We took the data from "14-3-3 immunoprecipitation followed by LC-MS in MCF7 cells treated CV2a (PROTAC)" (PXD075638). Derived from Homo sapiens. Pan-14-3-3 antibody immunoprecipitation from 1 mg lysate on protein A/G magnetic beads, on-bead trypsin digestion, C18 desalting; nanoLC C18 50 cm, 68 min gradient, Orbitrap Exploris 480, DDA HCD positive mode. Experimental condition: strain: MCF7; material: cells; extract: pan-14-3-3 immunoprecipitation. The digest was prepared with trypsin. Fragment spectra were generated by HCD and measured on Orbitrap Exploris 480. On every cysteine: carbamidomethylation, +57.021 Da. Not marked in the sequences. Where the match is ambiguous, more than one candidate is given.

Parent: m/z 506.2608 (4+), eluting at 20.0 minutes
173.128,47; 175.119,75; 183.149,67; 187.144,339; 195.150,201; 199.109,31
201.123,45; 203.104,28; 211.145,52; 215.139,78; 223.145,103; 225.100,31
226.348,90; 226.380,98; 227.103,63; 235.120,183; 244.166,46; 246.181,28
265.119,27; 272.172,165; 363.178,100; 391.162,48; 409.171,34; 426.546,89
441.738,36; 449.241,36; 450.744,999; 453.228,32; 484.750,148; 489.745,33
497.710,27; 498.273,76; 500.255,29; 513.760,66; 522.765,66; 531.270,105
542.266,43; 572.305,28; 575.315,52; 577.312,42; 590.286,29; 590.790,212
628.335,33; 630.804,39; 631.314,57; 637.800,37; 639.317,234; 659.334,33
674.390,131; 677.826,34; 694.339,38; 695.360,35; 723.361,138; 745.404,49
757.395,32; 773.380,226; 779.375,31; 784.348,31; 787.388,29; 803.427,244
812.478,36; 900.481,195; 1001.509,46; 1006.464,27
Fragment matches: y1+ (175.119), y2+ (272.172), y9++ (484.750), y10++ (542.266), y11++ (590.790), y12++ (639.317), y12+++ (426.546), y14++ (723.361), y15++ (787.388), b2+ (215.139), b5+ (577.312), b7+ (745.404), y12-NH3++ (630.804), a2+ (187.144), int(PHQ) (363.178), int(PHQPA) (531.270)
Best match: TLPHQPAPPDAGPGEREPR, probability 99%
Bonds covered: 9 of 18
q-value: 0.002
Protein: CRACD-like protein (CRACDL, Q6NV74)
Residues: 772-790
Protein's organism: Homo sapiens
Measured neutral mass: 2021.014 Da
Stretches of unproven order: T1-L2, P3-H4, P6-A7, A11-E17